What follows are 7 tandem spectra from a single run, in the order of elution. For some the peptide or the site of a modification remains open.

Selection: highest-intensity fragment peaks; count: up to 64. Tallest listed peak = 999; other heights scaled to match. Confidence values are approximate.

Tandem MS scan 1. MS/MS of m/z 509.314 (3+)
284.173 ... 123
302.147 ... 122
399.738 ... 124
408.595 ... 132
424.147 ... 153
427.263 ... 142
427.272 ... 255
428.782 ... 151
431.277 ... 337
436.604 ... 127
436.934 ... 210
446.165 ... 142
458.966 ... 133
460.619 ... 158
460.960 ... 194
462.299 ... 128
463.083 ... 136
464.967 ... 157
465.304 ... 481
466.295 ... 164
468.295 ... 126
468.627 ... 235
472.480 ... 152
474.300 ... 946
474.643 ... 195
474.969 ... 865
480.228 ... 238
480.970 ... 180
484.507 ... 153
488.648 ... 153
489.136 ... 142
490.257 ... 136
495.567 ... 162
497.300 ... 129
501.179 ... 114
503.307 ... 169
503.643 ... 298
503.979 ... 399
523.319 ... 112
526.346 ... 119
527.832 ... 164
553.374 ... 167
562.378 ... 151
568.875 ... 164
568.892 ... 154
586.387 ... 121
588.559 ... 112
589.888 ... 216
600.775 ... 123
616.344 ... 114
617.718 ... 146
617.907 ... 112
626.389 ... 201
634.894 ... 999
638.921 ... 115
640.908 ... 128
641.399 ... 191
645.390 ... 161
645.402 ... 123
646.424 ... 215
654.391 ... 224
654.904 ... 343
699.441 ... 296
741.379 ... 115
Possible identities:
* (+42.01)-SKTLKKKKHWLS 0.55
* QYPKVPRIILWL 0.10
* none of these 0.35
Another sequence also explains some of the peaks.
Fragment ions, taking the likeliest candidate:
284.173 ... 123 = unknown
302.147 ... 122 = unknown
399.738 ... 124 = y6++
408.595 ... 132 = unknown
424.147 ... 153 = unknown
427.263 ... 142 = unknown
427.272 ... 255 = unknown
428.782 ... 151 = b7++
431.277 ... 337 = unknown
436.604 ... 127 = unknown
436.934 ... 210 = unknown
446.165 ... 142 = unknown
458.966 ... 133 = unknown
460.619 ... 158 = unknown
460.960 ... 194 = unknown
462.299 ... 128 = unknown
463.083 ... 136 = unknown
464.967 ... 157 = unknown
465.304 ... 481 = unknown
466.295 ... 164 = y11+++
468.295 ... 126 = unknown
468.627 ... 235 = unknown
472.480 ... 152 = unknown
474.300 ... 946 = unknown
474.643 ... 195 = unknown
474.969 ... 865 = unknown
480.228 ... 238 = unknown
480.970 ... 180 = unknown
484.507 ... 153 = unknown
488.648 ... 153 = unknown
489.136 ... 142 = unknown
490.257 ... 136 = unknown
495.567 ... 162 = unknown
497.300 ... 129 = unknown
501.179 ... 114 = unknown
503.307 ... 169 = p-H2O+++
503.643 ... 298 = p-NH3+++
503.979 ... 399 = p-NH3+++ iso1
523.319 ... 112 = unknown
526.346 ... 119 = unknown
527.832 ... 164 = y8++
553.374 ... 167 = unknown
562.378 ... 151 = unknown
568.875 ... 164 = unknown
568.892 ... 154 = unknown
586.387 ... 121 = unknown
588.559 ... 112 = unknown
589.888 ... 216 = unknown
600.775 ... 123 = unknown
616.344 ... 114 = unknown
617.718 ... 146 = unknown
617.907 ... 112 = unknown
626.389 ... 201 = y10-NH3++
634.894 ... 999 = y10++
638.921 ... 115 = unknown
640.908 ... 128 = unknown
641.399 ... 191 = unknown
645.390 ... 161 = b10-H2O++
645.402 ... 123 = unknown
646.424 ... 215 = unknown
654.391 ... 224 = b10++
654.904 ... 343 = unknown
699.441 ... 296 = unknown
741.379 ... 115 = unknown

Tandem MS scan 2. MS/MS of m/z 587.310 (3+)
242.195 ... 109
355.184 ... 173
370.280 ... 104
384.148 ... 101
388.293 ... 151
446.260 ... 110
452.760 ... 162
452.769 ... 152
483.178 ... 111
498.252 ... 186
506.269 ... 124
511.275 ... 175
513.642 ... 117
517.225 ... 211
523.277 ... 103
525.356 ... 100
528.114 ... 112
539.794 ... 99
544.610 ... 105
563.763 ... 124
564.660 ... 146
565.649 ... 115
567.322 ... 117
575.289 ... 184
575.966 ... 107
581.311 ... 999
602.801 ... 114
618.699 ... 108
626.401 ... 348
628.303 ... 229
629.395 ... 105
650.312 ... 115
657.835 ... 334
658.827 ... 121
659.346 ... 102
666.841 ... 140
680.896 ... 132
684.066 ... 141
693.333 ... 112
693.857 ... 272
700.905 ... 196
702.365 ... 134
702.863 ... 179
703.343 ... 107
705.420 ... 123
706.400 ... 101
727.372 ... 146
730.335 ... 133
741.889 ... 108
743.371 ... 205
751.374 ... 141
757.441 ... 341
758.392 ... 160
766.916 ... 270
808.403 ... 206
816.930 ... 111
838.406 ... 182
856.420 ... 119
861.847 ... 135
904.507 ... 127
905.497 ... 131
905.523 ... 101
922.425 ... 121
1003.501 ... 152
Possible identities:
* EVKAQNGEFMTHKLK 0.99
Fragment ions:
242.195 ... 109 = unknown
355.184 ... 173 = b7-H2O++
370.280 ... 104 = y3-H2O+
384.148 ... 101 = unknown
388.293 ... 151 = y3+
446.260 ... 110 = unknown
452.760 ... 162 = y7++
452.769 ... 152 = unknown
483.178 ... 111 = unknown
498.252 ... 186 = internal-MTHK
506.269 ... 124 = unknown
511.275 ... 175 = y13+++
513.642 ... 117 = unknown
517.225 ... 211 = internal-FMTH
523.277 ... 103 = unknown
525.356 ... 100 = y4+
528.114 ... 112 = unknown
539.794 ... 99 = unknown
544.610 ... 105 = unknown
563.763 ... 124 = unknown
564.660 ... 146 = unknown
565.649 ... 115 = unknown
567.322 ... 117 = unknown
575.289 ... 184 = unknown
575.966 ... 107 = unknown
581.311 ... 999 = p-H2O+++
602.801 ... 114 = y10++
618.699 ... 108 = unknown
626.401 ... 348 = y5+
628.303 ... 229 = unknown
629.395 ... 105 = unknown
650.312 ... 115 = unknown
657.835 ... 334 = y11-H2O++
658.827 ... 121 = unknown
659.346 ... 102 = unknown
666.841 ... 140 = y11++
680.896 ... 132 = unknown
684.066 ... 141 = unknown
693.333 ... 112 = unknown
693.857 ... 272 = y12-NH3++
700.905 ... 196 = unknown
702.365 ... 134 = y12++
702.863 ... 179 = y12++ iso1
703.343 ... 107 = unknown
705.420 ... 123 = unknown
706.400 ... 101 = unknown
727.372 ... 146 = b7+
730.335 ... 133 = unknown
741.889 ... 108 = unknown
743.371 ... 205 = unknown
751.374 ... 141 = unknown
757.441 ... 341 = y6+
758.392 ... 160 = unknown
766.916 ... 270 = unknown
808.403 ... 206 = unknown
816.930 ... 111 = unknown
838.406 ... 182 = b8-H2O+
856.420 ... 119 = b8+
861.847 ... 135 = unknown
904.507 ... 127 = y7+
905.497 ... 131 = unknown
905.523 ... 101 = unknown
922.425 ... 121 = unknown
1003.501 ... 152 = b9+

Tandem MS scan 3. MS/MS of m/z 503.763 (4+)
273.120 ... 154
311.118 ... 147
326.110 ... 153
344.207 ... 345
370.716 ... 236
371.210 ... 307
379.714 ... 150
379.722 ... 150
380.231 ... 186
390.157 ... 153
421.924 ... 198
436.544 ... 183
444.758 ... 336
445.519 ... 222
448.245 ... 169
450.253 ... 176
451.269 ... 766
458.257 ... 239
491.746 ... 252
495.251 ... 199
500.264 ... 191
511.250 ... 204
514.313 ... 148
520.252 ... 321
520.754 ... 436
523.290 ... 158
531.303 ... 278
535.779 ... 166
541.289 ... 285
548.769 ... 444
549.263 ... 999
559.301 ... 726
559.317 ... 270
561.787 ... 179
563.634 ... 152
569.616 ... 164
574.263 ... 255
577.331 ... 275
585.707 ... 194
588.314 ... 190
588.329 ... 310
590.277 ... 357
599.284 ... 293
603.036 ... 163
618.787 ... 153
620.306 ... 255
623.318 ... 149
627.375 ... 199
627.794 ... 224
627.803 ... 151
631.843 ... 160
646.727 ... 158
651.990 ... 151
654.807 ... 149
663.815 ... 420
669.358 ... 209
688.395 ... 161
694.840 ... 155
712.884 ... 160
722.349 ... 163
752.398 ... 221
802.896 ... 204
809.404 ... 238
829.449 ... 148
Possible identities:
* RMLGTKAGTGGSSGYHYLR 0.99
Fragment ions:
273.120 ... 154 = internal-GTGG
311.118 ... 147 = unknown
326.110 ... 153 = unknown
344.207 ... 345 = b6++
370.716 ... 236 = b7-H2O++
371.210 ... 307 = b7-NH3++
379.714 ... 150 = unknown
379.722 ... 150 = b7++
380.231 ... 186 = unknown
390.157 ... 153 = unknown
421.924 ... 198 = unknown
436.544 ... 183 = unknown
444.758 ... 336 = unknown
445.519 ... 222 = unknown
448.245 ... 169 = unknown
450.253 ... 176 = b9-NH3++
451.269 ... 766 = y3+
458.257 ... 239 = b4+
491.746 ... 252 = y8++
495.251 ... 199 = unknown
500.264 ... 191 = unknown
511.250 ... 204 = y9-H2O++
514.313 ... 148 = unknown
520.252 ... 321 = y9++
520.754 ... 436 = unknown
523.290 ... 158 = unknown
531.303 ... 278 = unknown
535.779 ... 166 = unknown
541.289 ... 285 = b5-H2O+
548.769 ... 444 = y10++
549.263 ... 999 = unknown
559.301 ... 726 = b5+
559.317 ... 270 = unknown
561.787 ... 179 = unknown
563.634 ... 152 = unknown
569.616 ... 164 = unknown
574.263 ... 255 = unknown
577.331 ... 275 = unknown
585.707 ... 194 = unknown
588.314 ... 190 = unknown
588.329 ... 310 = y4+
590.277 ... 357 = y11-H2O++
599.284 ... 293 = y11++
603.036 ... 163 = unknown
618.787 ... 153 = y12-H2O++
620.306 ... 255 = unknown
623.318 ... 149 = unknown
627.375 ... 199 = unknown
627.794 ... 224 = y12++
627.803 ... 151 = unknown
631.843 ... 160 = unknown
646.727 ... 158 = unknown
651.990 ... 151 = unknown
654.807 ... 149 = y13-NH3++
663.815 ... 420 = unknown
669.358 ... 209 = unknown
688.395 ... 161 = unknown
694.840 ... 155 = unknown
712.884 ... 160 = unknown
722.349 ... 163 = unknown
752.398 ... 221 = unknown
802.896 ... 204 = unknown
809.404 ... 238 = unknown
829.449 ... 148 = unknown

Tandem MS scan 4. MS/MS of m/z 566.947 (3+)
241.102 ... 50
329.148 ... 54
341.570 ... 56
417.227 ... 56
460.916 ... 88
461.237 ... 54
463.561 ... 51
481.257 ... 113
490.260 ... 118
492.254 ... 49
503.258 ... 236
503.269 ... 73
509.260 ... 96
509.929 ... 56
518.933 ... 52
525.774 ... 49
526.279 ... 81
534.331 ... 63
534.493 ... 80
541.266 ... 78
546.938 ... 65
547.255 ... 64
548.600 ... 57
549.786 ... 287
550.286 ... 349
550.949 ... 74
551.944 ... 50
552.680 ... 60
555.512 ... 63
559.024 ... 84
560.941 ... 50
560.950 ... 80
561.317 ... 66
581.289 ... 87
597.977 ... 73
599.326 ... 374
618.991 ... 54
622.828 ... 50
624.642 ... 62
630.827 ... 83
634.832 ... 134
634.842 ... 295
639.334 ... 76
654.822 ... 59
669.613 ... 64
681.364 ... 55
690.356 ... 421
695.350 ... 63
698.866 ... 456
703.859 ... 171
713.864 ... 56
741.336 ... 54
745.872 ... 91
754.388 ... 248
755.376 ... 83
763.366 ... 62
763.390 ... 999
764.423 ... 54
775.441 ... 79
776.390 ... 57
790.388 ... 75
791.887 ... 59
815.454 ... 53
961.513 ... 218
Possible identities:
* (+42.01)-MEQAVHGESKRGQVT 0.99
Fragment ions:
241.102 ... 50 = unknown
329.148 ... 54 = internal-EQA
341.570 ... 56 = unknown
417.227 ... 56 = unknown
460.916 ... 88 = unknown
461.237 ... 54 = unknown
463.561 ... 51 = unknown
481.257 ... 113 = y9++
490.260 ... 118 = unknown
492.254 ... 49 = unknown
503.258 ... 236 = unknown
503.269 ... 73 = unknown
509.260 ... 96 = y14+++
509.929 ... 56 = unknown
518.933 ... 52 = unknown
525.774 ... 49 = unknown
526.279 ... 81 = unknown
534.331 ... 63 = unknown
534.493 ... 80 = unknown
541.266 ... 78 = y10-NH3++
546.938 ... 65 = unknown
547.255 ... 64 = unknown
548.600 ... 57 = unknown
549.786 ... 287 = y10++
550.286 ... 349 = y10++ iso1
550.949 ... 74 = unknown
551.944 ... 50 = unknown
552.680 ... 60 = unknown
555.512 ... 63 = unknown
559.024 ... 84 = unknown
560.941 ... 50 = p-H2O+++
560.950 ... 80 = unknown
561.317 ... 66 = unknown
581.289 ... 87 = unknown
597.977 ... 73 = unknown
599.326 ... 374 = y11++
618.991 ... 54 = unknown
622.828 ... 50 = unknown
624.642 ... 62 = unknown
630.827 ... 83 = unknown
634.832 ... 134 = unknown
634.842 ... 295 = y12++
639.334 ... 76 = unknown
654.822 ... 59 = unknown
669.613 ... 64 = unknown
681.364 ... 55 = unknown
690.356 ... 421 = y13-NH3++
695.350 ... 63 = unknown
698.866 ... 456 = y13++
703.859 ... 171 = unknown
713.864 ... 56 = unknown
741.336 ... 54 = unknown
745.872 ... 91 = unknown
754.388 ... 248 = y14-H2O++
755.376 ... 83 = unknown
763.366 ... 62 = unknown
763.390 ... 999 = y14++
764.423 ... 54 = unknown
775.441 ... 79 = y7+
776.390 ... 57 = unknown
790.388 ... 75 = b14++
791.887 ... 59 = unknown
815.454 ... 53 = unknown
961.513 ... 218 = y9+

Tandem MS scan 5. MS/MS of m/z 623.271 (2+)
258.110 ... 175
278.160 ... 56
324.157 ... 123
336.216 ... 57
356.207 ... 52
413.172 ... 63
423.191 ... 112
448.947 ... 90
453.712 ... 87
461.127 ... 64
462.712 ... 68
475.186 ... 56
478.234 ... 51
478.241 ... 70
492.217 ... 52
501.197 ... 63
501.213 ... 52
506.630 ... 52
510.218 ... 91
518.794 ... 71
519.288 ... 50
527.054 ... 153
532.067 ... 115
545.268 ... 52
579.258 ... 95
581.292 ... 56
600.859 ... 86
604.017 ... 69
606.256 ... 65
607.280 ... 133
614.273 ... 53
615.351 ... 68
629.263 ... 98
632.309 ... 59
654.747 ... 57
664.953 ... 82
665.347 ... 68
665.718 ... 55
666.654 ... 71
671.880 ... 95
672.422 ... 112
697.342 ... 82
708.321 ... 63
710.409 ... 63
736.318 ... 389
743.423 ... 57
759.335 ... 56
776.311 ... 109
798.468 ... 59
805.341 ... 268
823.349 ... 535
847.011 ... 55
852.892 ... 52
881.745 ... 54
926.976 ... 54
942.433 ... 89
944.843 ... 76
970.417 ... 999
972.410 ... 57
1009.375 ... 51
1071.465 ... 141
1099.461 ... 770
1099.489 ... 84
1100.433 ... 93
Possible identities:
* PPEPGEESFEQ 0.99
Fragment ions:
258.110 ... 175 = y2-H2O+
278.160 ... 56 = unknown
324.157 ... 123 = b3+
336.216 ... 57 = unknown
356.207 ... 52 = unknown
413.172 ... 63 = unknown
423.191 ... 112 = y3+
448.947 ... 90 = unknown
453.712 ... 87 = unknown
461.127 ... 64 = unknown
462.712 ... 68 = unknown
475.186 ... 56 = unknown
478.234 ... 51 = b5+
478.241 ... 70 = unknown
492.217 ... 52 = y4-H2O+
501.197 ... 63 = unknown
501.213 ... 52 = unknown
506.630 ... 52 = unknown
510.218 ... 91 = y4+
518.794 ... 71 = unknown
519.288 ... 50 = unknown
527.054 ... 153 = unknown
532.067 ... 115 = unknown
545.268 ... 52 = unknown
579.258 ... 95 = unknown
581.292 ... 56 = unknown
600.859 ... 86 = unknown
604.017 ... 69 = unknown
606.256 ... 65 = unknown
607.280 ... 133 = b6+
614.273 ... 53 = p-H2O++
615.351 ... 68 = unknown
629.263 ... 98 = unknown
632.309 ... 59 = unknown
654.747 ... 57 = unknown
664.953 ... 82 = unknown
665.347 ... 68 = unknown
665.718 ... 55 = unknown
666.654 ... 71 = unknown
671.880 ... 95 = unknown
672.422 ... 112 = unknown
697.342 ... 82 = unknown
708.321 ... 63 = a7+
710.409 ... 63 = unknown
736.318 ... 389 = b7+
743.423 ... 57 = unknown
759.335 ... 56 = unknown
776.311 ... 109 = unknown
798.468 ... 59 = unknown
805.341 ... 268 = b8-H2O+
823.349 ... 535 = b8+
847.011 ... 55 = unknown
852.892 ... 52 = unknown
881.745 ... 54 = unknown
926.976 ... 54 = unknown
942.433 ... 89 = unknown
944.843 ... 76 = unknown
970.417 ... 999 = b9+
972.410 ... 57 = unknown
1009.375 ... 51 = unknown
1071.465 ... 141 = a10+
1099.461 ... 770 = b10+
1099.489 ... 84 = unknown
1100.433 ... 93 = unknown

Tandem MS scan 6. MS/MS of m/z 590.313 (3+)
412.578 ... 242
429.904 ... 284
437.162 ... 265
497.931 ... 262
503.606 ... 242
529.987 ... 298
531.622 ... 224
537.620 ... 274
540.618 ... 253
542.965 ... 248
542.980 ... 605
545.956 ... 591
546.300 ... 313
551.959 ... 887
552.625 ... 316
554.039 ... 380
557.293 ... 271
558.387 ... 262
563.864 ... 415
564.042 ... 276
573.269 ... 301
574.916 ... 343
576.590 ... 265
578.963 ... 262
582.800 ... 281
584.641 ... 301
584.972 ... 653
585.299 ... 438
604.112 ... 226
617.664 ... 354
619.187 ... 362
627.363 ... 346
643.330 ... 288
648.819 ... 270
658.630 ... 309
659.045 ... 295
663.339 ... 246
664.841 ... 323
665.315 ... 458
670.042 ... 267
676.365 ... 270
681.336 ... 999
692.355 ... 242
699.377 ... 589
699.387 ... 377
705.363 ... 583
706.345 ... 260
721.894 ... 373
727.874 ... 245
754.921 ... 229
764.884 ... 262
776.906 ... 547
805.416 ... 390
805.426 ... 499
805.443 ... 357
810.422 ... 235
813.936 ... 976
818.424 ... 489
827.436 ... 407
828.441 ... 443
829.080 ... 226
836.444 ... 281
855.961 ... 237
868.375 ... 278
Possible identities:
* RYVFDTQKRMVQTP 0.90
Fragment ions:
412.578 ... 242 = unknown
429.904 ... 284 = unknown
437.162 ... 265 = unknown
497.931 ... 262 = unknown
503.606 ... 242 = unknown
529.987 ... 298 = unknown
531.622 ... 224 = unknown
537.620 ... 274 = unknown
540.618 ... 253 = unknown
542.965 ... 248 = unknown
542.980 ... 605 = unknown
545.956 ... 591 = unknown
546.300 ... 313 = unknown
551.959 ... 887 = unknown
552.625 ... 316 = unknown
554.039 ... 380 = unknown
557.293 ... 271 = unknown
558.387 ... 262 = unknown
563.864 ... 415 = unknown
564.042 ... 276 = unknown
573.269 ... 301 = unknown
574.916 ... 343 = unknown
576.590 ... 265 = unknown
578.963 ... 262 = unknown
582.800 ... 281 = unknown
584.641 ... 301 = p-NH3+++
584.972 ... 653 = unknown
585.299 ... 438 = unknown
604.112 ... 226 = unknown
617.664 ... 354 = unknown
619.187 ... 362 = unknown
627.363 ... 346 = unknown
643.330 ... 288 = unknown
648.819 ... 270 = unknown
658.630 ... 309 = unknown
659.045 ... 295 = unknown
663.339 ... 246 = b10++
664.841 ... 323 = unknown
665.315 ... 458 = unknown
670.042 ... 267 = unknown
676.365 ... 270 = unknown
681.336 ... 999 = b5+
692.355 ... 242 = unknown
699.377 ... 589 = unknown
699.387 ... 377 = unknown
705.363 ... 583 = unknown
706.345 ... 260 = unknown
721.894 ... 373 = unknown
727.874 ... 245 = unknown
754.921 ... 229 = unknown
764.884 ... 262 = unknown
776.906 ... 547 = b12++
805.416 ... 390 = unknown
805.426 ... 499 = unknown
805.443 ... 357 = unknown
810.422 ... 235 = unknown
813.936 ... 976 = unknown
818.424 ... 489 = b13-H2O++
827.436 ... 407 = b13++
828.441 ... 443 = unknown
829.080 ... 226 = unknown
836.444 ... 281 = unknown
855.961 ... 237 = unknown
868.375 ... 278 = unknown

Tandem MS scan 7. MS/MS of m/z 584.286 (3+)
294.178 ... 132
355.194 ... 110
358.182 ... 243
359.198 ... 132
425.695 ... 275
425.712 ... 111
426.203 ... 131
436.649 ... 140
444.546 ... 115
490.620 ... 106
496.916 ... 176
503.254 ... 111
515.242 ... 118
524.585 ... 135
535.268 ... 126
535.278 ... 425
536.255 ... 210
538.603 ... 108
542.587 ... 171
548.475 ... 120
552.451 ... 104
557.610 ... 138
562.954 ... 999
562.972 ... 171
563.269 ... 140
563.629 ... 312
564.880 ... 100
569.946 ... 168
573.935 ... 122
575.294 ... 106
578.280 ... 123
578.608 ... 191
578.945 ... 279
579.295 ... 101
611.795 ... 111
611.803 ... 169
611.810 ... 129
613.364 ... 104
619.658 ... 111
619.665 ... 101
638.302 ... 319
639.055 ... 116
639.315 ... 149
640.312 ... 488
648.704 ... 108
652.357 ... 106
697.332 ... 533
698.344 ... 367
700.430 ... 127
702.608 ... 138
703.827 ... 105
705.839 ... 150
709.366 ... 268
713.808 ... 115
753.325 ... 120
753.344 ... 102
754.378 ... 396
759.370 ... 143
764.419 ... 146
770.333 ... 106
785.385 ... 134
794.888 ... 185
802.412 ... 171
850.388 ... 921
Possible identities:
* M(+15.99)PINGPFKPDHYRY 0.99
Fragment ions:
294.178 ... 132 = b3-CH4SO+
355.194 ... 110 = unknown
358.182 ... 243 = b3+
359.198 ... 132 = unknown
425.695 ... 275 = y6++
425.712 ... 111 = unknown
426.203 ... 131 = unknown
436.649 ... 140 = unknown
444.546 ... 115 = unknown
490.620 ... 106 = unknown
496.916 ... 176 = unknown
503.254 ... 111 = unknown
515.242 ... 118 = unknown
524.585 ... 135 = unknown
535.268 ... 126 = y13+++
535.278 ... 425 = unknown
536.255 ... 210 = unknown
538.603 ... 108 = unknown
542.587 ... 171 = unknown
548.475 ... 120 = unknown
552.451 ... 104 = unknown
557.610 ... 138 = unknown
562.954 ... 999 = unknown
562.972 ... 171 = unknown
563.269 ... 140 = y8++
563.629 ... 312 = unknown
564.880 ... 100 = unknown
569.946 ... 168 = unknown
573.935 ... 122 = unknown
575.294 ... 106 = unknown
578.280 ... 123 = p-H2O+++
578.608 ... 191 = p-NH3+++
578.945 ... 279 = p-NH3+++ iso1
579.295 ... 101 = unknown
611.795 ... 111 = unknown
611.803 ... 169 = y9++
611.810 ... 129 = unknown
613.364 ... 104 = unknown
619.658 ... 111 = unknown
619.665 ... 101 = unknown
638.302 ... 319 = y4+
639.055 ... 116 = unknown
639.315 ... 149 = unknown
640.312 ... 488 = y10++
648.704 ... 108 = unknown
652.357 ... 106 = unknown
697.332 ... 533 = y11++
698.344 ... 367 = unknown
700.430 ... 127 = unknown
702.608 ... 138 = unknown
703.827 ... 105 = unknown
705.839 ... 150 = unknown
709.366 ... 268 = b7-CH4SO+
713.808 ... 115 = unknown
753.325 ... 120 = y5+
753.344 ... 102 = unknown
754.378 ... 396 = unknown
759.370 ... 143 = unknown
764.419 ... 146 = unknown
770.333 ... 106 = unknown
785.385 ... 134 = b13++
794.888 ... 185 = unknown
802.412 ... 171 = y13++
850.388 ... 921 = y6+

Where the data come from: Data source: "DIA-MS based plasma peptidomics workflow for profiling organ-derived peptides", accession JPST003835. Organism(s): Mus musculus. The workflow contained no protease digestion step. Instrument: timsTOF HT.